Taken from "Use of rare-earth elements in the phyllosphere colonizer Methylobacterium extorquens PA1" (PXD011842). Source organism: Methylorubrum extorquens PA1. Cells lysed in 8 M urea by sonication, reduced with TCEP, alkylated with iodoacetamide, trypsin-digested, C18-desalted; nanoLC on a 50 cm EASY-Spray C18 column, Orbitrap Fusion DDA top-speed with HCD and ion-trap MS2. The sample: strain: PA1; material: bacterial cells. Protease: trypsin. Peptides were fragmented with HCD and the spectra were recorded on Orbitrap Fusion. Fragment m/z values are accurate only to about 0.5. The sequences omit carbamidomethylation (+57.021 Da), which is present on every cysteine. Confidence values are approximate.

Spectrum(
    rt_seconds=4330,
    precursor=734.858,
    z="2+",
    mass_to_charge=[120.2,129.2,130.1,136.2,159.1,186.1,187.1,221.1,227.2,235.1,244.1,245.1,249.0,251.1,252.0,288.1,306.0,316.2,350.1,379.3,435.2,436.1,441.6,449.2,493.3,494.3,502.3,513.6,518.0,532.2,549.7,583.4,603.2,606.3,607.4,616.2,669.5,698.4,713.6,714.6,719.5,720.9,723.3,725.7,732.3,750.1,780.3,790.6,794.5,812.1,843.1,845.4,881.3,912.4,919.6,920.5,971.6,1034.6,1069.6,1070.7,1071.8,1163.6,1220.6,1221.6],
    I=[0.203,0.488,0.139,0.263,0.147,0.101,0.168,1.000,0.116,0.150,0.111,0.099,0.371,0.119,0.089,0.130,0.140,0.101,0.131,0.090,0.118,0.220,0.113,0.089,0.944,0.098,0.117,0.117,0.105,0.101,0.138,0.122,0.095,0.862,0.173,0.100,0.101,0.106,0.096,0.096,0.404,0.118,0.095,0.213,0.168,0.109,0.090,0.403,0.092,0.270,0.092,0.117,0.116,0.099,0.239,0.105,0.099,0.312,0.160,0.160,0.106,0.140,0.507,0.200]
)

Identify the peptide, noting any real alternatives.
1. TFGEDEAIIGGFGR (99%)

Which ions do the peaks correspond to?
120.2 = Imm-F; 221.1 = a2; 249.0 = b2; 306.0 = b3; 379.3 = y3; 435.2 = b4; 436.1 = y4; 493.3 = y5; 494.3 = y5 isotope; 518.0 = y10++; 532.2 = b5-H2O; 606.3 = y6; 607.4 = y6 isotope; 719.5 = y7; 725.7 = p-H2O++; 732.3 = b7-H2O; 790.6 = y8; 845.4 = b8-H2O; 919.6 = y9; 920.5 = y9 isotope; 1034.6 = y10; 1163.6 = y11; 1220.6 = y12; 1221.6 = y12 isotope

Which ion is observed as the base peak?
m/z: 221.1 | Ion: a2 | Description: the first 2 residues (TF), charge 1+, minus CO